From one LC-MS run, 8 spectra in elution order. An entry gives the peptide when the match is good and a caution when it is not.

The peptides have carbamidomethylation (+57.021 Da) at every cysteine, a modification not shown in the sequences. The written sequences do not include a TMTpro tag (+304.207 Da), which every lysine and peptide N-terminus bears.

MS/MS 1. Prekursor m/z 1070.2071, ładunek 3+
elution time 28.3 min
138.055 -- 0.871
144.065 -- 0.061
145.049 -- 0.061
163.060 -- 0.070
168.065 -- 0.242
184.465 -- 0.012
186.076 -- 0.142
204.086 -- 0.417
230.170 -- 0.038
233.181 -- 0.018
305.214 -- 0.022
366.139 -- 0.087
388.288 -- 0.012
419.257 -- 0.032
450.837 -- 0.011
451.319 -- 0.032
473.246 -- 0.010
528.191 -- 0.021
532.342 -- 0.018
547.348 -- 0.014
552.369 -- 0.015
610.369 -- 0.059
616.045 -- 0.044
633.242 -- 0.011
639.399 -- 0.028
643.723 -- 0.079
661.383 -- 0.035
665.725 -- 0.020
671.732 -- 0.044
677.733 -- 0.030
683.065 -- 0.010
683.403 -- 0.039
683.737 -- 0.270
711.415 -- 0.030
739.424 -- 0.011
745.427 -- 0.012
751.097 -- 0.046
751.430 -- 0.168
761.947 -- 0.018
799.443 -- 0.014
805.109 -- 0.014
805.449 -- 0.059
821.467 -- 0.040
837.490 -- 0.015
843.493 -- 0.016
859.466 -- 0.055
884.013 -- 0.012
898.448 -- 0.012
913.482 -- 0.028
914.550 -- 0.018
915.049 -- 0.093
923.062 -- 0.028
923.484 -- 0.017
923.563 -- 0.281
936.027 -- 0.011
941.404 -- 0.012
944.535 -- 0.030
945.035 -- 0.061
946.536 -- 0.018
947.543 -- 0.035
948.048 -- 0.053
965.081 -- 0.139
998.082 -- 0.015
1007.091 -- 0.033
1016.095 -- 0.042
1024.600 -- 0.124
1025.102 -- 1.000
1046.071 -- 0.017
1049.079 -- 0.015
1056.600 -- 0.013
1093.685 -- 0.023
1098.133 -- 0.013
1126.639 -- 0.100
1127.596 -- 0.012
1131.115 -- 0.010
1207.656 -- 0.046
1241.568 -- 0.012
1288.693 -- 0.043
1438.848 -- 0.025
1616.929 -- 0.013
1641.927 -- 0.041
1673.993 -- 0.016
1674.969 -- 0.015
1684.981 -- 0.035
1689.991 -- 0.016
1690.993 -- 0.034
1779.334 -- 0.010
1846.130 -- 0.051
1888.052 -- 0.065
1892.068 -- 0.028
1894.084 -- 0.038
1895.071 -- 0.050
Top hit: NLEKN[+1362.4808]STK
Estimated confidence: probable
Calculated monoisotopic mass: 3207.5949 Da | Explained intensity: 68% | Neutral mass: 3207.599 Da | Order not fixed by the main ion series: none
Peak identities:
y1+: 451.32
y2+: 552.37
y3+: 639.40
b1+: 419.26
b2+: 532.34
b3+: 661.38
b4+: 1093.69
b4++: 547.35
HexNAc fragment: 138.06
HexNAc fragment: 144.07
HexNAc-2H2O: 168.07
HexNAc-H2O: 186.08
HexNAc: 204.09
HexHexNAc: 366.14
Hex2HexNAc: 528.19
Y0+++: 616.05
Y1+++: 683.74
Y2+++: 751.43
Y3+++: 805.45
Y4+++: 859.47
Y5+++: 913.48
Y0++: 923.56
Y1++: 1025.10
Y1+Fuc++: 1098.13
Y2++: 1126.64
Y4++: 1288.69
Y0+: 1846.13
intact tag: 305.21

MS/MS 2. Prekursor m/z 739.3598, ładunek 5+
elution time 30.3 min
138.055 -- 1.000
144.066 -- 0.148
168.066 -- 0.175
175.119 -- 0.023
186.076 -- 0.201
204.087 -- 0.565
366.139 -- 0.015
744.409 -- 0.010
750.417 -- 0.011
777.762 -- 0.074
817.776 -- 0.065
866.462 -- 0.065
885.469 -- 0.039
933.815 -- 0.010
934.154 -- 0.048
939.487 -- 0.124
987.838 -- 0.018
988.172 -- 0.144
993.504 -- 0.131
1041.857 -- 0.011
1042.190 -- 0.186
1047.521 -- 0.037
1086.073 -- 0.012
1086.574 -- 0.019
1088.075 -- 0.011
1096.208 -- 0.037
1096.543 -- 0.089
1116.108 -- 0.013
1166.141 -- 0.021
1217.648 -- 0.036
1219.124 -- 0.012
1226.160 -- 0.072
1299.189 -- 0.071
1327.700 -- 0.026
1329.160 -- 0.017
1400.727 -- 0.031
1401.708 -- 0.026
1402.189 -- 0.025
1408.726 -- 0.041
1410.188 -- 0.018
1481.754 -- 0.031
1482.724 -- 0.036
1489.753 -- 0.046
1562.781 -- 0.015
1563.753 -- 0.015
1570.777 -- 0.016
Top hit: unknown
Neutral mass: 3691.763 Da

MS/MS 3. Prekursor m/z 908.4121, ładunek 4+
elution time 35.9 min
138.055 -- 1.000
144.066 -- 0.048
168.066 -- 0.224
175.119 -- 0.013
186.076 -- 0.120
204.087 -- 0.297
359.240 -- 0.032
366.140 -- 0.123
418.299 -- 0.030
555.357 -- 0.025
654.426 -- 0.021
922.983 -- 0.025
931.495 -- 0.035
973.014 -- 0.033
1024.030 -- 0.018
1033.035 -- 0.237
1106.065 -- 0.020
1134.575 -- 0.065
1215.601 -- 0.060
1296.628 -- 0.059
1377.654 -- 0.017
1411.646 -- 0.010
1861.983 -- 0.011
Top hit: LHVGNYN[+1768.6395]GTAGDALR
Estimated confidence: probable
Calculated monoisotopic mass: 3629.6162 Da | Explained intensity: 97% | Neutral mass: 3629.619 Da | Order not fixed by the main ion series: G4-D12, A13-L14
Peak identities:
y1+: 175.12
y3+: 359.24
b1+: 418.30
b2+: 555.36
b3+: 654.43
HexNAc fragment: 138.06
HexNAc fragment: 144.07
HexNAc-2H2O: 168.07
HexNAc-H2O: 186.08
HexNAc: 204.09
HexHexNAc: 366.14
Y0++: 931.50
Y1++: 1033.04
Y1+Fuc++: 1106.07
Y2++: 1134.58
Y3++: 1215.60
Y4++: 1296.63
Y5++: 1377.65
Y0+: 1861.98

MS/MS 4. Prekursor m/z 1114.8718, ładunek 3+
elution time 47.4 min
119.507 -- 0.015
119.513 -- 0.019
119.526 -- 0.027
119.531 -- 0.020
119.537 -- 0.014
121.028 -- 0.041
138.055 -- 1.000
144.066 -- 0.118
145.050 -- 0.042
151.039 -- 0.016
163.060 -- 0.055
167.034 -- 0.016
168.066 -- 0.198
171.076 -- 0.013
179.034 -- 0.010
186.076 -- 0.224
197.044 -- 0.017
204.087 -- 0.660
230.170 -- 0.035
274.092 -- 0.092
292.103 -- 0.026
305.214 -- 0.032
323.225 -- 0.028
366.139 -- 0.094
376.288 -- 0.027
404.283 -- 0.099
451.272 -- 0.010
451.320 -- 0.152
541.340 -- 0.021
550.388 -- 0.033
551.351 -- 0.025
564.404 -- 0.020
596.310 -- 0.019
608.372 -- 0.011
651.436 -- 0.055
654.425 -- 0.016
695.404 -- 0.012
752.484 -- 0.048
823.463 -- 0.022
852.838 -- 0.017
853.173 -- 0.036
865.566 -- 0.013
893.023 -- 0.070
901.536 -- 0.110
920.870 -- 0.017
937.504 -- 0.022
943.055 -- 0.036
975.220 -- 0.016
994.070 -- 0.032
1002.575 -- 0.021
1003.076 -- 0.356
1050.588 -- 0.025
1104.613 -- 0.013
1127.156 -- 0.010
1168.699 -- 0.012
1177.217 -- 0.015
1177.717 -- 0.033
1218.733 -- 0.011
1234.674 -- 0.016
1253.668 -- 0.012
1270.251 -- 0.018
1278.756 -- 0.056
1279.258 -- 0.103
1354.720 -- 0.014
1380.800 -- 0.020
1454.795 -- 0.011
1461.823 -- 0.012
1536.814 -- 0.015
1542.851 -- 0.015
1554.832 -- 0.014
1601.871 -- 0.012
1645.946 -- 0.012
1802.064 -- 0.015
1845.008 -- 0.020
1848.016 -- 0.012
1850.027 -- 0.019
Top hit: VFGSQNLTTVK carrying about 1541 Da of N-glycan of unsettled composition
Estimated confidence: probable
Neutral mass: 3341.594 Da
Peak identities:
y1+: 451.32
y2+: 550.39
y3+: 651.44
y4+: 752.48
y5+: 865.57
b1+: 404.28
b2+: 551.35
b3+: 608.37
b4+: 695.40
b5+: 823.46
b6+: 937.50
b7+: 1050.59
b9-H2O+: 1234.67
a1+: 376.29
HexNAc fragment: 138.06
HexNAc fragment: 144.07
HexNAc-2H2O: 168.07
HexNAc-H2O: 186.08
HexNAc: 204.09
HexHexNAc: 366.14
Y0++: 901.54
Y1++: 1003.08
Y2++: 1104.61
Y0+: 1802.06
intact tag: 305.21

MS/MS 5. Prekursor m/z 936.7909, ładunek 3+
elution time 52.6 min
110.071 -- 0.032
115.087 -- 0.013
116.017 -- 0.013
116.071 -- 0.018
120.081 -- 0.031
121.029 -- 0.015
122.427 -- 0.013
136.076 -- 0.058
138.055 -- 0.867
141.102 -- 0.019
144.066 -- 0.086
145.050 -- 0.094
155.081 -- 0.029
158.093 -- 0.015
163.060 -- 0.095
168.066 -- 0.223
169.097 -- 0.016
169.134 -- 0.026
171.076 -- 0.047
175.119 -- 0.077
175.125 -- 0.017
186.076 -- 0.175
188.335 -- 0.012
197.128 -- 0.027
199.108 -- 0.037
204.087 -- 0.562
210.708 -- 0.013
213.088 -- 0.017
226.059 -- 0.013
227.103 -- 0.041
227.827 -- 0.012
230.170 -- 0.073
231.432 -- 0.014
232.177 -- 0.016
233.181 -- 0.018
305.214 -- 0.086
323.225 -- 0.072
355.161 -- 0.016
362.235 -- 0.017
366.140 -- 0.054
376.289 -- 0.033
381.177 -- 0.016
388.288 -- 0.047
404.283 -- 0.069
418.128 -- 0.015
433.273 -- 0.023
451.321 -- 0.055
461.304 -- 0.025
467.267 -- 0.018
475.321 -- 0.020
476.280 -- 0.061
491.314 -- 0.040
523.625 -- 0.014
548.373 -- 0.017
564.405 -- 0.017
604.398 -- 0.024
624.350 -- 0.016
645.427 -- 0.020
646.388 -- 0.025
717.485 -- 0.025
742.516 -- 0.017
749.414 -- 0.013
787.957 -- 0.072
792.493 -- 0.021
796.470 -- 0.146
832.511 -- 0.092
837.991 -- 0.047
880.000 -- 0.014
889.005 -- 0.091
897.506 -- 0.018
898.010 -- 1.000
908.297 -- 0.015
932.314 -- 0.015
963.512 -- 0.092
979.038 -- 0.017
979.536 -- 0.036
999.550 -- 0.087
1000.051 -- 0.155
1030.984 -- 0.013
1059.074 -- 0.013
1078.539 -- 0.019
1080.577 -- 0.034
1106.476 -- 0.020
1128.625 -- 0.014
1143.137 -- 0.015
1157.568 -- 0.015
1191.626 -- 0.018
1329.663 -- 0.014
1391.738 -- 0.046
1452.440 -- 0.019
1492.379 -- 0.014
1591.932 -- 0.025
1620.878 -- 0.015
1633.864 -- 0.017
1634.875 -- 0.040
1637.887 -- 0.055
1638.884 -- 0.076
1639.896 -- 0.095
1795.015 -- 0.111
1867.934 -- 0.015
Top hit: VSLLDN[+1216.4229]GTLTVR
Estimated confidence: probable
Calculated monoisotopic mass: 2807.3494 Da | Explained intensity: 64% | Neutral mass: 2807.351 Da | Order not fixed by the main ion series: G7-V11
Peak identities:
y1+: 175.12
y6+: 646.39
b1+: 404.28
b2+: 491.31
b3+: 604.40
b4+: 717.49
b5+: 832.51
y1-NH3+: 158.09
a1+: 376.29
HexNAc fragment: 138.06
HexNAc fragment: 144.07
HexNAc-2H2O: 168.07
HexNAc-H2O: 186.08
HexNAc: 204.09
HexHexNAc: 366.14
Y0++: 796.47
Y1++: 898.01
Y2++: 999.55
Y3++: 1080.58
Y0+: 1591.93
Y1+: 1795.02
intact tag: 305.21
Y2++ isotope: 1000.05

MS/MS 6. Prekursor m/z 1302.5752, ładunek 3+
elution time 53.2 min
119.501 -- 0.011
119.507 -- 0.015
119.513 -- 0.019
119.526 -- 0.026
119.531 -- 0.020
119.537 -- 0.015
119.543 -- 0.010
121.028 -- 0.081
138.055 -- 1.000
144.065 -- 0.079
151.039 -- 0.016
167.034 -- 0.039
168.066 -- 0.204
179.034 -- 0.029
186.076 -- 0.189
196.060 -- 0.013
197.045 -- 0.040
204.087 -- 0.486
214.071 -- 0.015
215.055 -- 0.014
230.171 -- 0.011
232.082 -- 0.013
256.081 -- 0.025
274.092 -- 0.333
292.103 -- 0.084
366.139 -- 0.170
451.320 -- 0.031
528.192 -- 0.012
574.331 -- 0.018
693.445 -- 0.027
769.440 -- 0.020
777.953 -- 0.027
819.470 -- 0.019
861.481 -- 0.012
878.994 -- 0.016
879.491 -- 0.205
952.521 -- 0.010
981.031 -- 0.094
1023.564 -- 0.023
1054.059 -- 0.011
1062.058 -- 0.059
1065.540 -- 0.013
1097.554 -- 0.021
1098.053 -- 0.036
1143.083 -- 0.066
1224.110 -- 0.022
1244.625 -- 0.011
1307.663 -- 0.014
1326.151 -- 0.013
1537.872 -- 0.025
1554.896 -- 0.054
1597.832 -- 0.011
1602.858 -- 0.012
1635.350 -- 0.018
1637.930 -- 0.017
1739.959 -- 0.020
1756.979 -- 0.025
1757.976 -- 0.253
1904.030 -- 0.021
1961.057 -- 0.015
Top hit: N[+2350.8304]ISQDLEK
Estimated confidence: probable
Calculated monoisotopic mass: 3904.7214 Da | Explained intensity: 83% | Neutral mass: 3904.704 Da | Order not fixed by the main ion series: N1-I2, S3-D5, L6-E7
Peak identities:
y1+: 451.32
y3+: 693.45
y6+: 1023.56
HexNAc fragment: 138.06
HexNAc fragment: 144.07
HexNAc-2H2O: 168.07
HexNAc-H2O: 186.08
HexNAc: 204.09
NeuAc-H2O: 274.09
NeuAc: 292.10
HexHexNAc: 366.14
Hex2HexNAc: 528.19
Y0++: 777.95
Y1++: 879.49
Y1+Fuc++: 952.52
Y2++: 981.03
Y2+Fuc++: 1054.06
Y3++: 1062.06
Y4++: 1143.08
Y5++: 1224.11
Y0+: 1554.90
Y1+: 1757.98
Y1+Fuc+: 1904.03
Y2+: 1961.06

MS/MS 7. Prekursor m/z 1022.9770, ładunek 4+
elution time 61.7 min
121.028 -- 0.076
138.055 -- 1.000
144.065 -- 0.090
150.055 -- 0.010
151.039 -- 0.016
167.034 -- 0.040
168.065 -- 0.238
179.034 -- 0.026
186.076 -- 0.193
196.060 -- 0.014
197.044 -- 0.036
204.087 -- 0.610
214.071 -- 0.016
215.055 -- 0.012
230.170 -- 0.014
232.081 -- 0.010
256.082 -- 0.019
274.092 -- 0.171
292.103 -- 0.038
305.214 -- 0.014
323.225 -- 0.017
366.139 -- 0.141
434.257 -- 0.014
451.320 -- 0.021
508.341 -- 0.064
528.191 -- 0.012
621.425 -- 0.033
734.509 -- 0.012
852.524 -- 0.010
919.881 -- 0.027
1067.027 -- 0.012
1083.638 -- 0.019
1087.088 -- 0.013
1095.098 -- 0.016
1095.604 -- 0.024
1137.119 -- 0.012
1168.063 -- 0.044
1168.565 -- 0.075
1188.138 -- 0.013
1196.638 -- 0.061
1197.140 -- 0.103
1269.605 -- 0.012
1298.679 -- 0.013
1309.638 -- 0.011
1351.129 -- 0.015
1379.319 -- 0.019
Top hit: EAGNITTDGYEILGK, glycosylated (about 1899 Da of glycan, composition uncertain), taking the precursor as the M+1 isotope peak
Estimated confidence: probable
Neutral mass: 4087.879 Da
Peak identities:
y1+: 451.32
y2+: 508.34
y3+: 621.43
y4+: 734.51
y7+: 1083.64
b1+: 434.26
HexNAc fragment: 138.06
HexNAc fragment: 144.07
HexNAc-2H2O: 168.07
HexNAc-H2O: 186.08
HexNAc: 204.09
HexHexNAc: 366.14
Hex2HexNAc: 528.19
Y0++: 1095.10
Y1++: 1196.64
intact tag: 305.21
Y0++ isotope: 1095.60
Y1++ isotope: 1197.14

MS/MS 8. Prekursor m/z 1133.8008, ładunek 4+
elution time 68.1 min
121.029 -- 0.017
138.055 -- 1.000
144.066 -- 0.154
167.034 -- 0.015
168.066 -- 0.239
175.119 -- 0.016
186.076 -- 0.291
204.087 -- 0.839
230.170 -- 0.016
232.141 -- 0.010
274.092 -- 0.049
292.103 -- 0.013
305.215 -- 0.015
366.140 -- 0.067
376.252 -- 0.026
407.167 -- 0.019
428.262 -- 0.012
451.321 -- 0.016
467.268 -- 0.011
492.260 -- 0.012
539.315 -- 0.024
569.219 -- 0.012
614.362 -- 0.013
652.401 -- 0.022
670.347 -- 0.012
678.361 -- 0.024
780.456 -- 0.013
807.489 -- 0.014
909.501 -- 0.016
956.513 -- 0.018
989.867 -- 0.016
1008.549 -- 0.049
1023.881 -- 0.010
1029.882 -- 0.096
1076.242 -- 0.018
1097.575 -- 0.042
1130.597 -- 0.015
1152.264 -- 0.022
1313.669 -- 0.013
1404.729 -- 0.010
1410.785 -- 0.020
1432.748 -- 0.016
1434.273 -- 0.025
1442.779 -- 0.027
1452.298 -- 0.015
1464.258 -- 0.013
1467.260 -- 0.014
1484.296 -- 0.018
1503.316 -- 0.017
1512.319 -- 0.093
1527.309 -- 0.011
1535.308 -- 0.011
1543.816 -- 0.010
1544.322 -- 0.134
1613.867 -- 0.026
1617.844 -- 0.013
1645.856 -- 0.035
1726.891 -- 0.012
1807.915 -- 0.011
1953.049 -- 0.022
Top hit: AYIQEFQEFSKNISVM[+15.9949]LGR with an N-glycan of about 1648 Da, composition not settled
Estimated confidence: probable
Neutral mass: 4531.174 Da
Peak identities:
y1+: 175.12
y2+: 232.14
y4+: 492.26
y6+: 678.36
b1+: 376.25
b2+: 539.32
b3+: 652.40
b4+: 780.46
b5+: 909.50
b8+: 1313.67
y4-CH4SO+: 428.26
y6-CH4SO+: 614.36
HexNAc fragment: 138.06
HexNAc fragment: 144.07
HexNAc-2H2O: 168.07
HexNAc-H2O: 186.08
HexNAc: 204.09
HexHexNAc: 366.14
Y1+++: 1029.88
Y2+++: 1097.58
Y0++: 1442.78
Y1++: 1544.32
Y2++: 1645.86
Y3++: 1726.89
Y4++: 1807.92
intact tag: 305.22

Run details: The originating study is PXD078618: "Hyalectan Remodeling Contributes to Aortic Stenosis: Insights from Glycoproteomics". Material from Homo sapiens was analysed. Glycoproteomic profiling of human aortic valve leaflets to study extracellular matrix and proteoglycan (hyalectan) remodeling in calcific aortic valve disease. Control valves from transplant donors were compared with noncalcified and calcified regions of diseased valves, multiplexed by TMTpro labelling with a pooled reference channel. The sample: material: aortic valve leaflet; extract: guanidine HCl extract, glycopeptide enriched (HILIC-Z); multiplexed groups: control valve, noncalcified and calcified regions of diseased valve, pooled reference. Digestion enzyme: trypsin. MS/MS on Orbitrap Ascend, fragmentation by HCD.